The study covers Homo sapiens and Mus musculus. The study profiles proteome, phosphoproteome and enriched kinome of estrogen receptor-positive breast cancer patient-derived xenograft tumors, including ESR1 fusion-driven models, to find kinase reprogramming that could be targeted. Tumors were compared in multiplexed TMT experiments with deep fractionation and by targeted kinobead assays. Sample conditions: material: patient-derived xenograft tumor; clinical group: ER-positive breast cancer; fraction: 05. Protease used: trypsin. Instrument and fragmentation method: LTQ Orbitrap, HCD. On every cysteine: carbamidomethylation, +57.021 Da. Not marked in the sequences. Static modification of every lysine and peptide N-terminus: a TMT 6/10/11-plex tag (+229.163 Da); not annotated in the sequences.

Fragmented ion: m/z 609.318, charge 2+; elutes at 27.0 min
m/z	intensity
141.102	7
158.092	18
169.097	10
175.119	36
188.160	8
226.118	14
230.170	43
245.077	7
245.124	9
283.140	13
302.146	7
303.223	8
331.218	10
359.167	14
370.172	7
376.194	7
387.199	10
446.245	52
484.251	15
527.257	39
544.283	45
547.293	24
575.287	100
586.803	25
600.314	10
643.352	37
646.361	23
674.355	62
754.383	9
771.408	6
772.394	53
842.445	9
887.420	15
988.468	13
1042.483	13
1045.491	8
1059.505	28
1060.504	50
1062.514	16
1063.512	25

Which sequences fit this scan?
1) TDEVPAGGSR: 99%

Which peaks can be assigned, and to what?
141.102  PA-CO internal
158.092  y1-NH3
169.097  PA internal
175.119  y1
226.118  PAG internal
230.170  tag ion
245.077  DE internal
245.124  y2-NH3
283.140  PAGG internal
302.146  y3-NH3
303.223  a1
331.218  b1
359.167  y4-NH3
370.172  PAGGS internal
376.194  y4
446.245  b2
527.257  y6-NH3
544.283  y6
547.293  a3
575.287  b3
600.314  precursor-H2O++
643.352  y7
646.361  a4
674.355  b4
754.383  y8-H2O
771.408  b5
772.394  y8
842.445  b6
887.420  y9

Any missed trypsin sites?
Zero.

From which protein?
Probable ATP-dependent RNA helicase DDX41 (DDX41, Q9UJV9, Homo sapiens), residues 13 to 22.

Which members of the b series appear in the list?
b1, b2, b3, b4, b5 and b6.

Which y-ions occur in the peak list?
y1, y4, y6, y7, y8 and y9.